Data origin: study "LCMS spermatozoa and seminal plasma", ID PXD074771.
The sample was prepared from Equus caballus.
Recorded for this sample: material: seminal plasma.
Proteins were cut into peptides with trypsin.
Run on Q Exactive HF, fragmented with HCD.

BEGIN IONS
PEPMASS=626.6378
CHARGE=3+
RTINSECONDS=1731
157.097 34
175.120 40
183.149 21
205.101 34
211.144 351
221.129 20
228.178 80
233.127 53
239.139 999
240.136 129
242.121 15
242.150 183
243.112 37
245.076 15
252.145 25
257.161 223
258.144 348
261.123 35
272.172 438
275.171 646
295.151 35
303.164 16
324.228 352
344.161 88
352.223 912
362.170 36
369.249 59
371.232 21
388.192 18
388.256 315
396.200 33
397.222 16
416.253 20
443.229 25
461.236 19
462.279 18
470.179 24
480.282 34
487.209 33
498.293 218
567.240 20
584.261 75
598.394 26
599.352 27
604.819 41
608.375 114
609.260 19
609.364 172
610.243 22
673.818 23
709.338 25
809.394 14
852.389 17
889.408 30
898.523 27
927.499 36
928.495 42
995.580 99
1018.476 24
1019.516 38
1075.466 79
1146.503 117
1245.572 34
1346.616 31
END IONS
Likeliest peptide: [Delta:H(2)C(2)]-FSTVAGESGSADTVRDPR, 35%
Fragment assignments: 272.172: y2 | 344.161: b3-H2O | 233.127: a2 | 175.120: y1 | 243.112: b2-H2O | 362.170: b3 | 261.123: b2 | 1346.616: y13 | 443.229: b4-H2O | 709.338: y14²⁺ | 673.818: y13²⁺ | 461.236: b4 | 852.389: b17²⁺ | 809.394: y16²⁺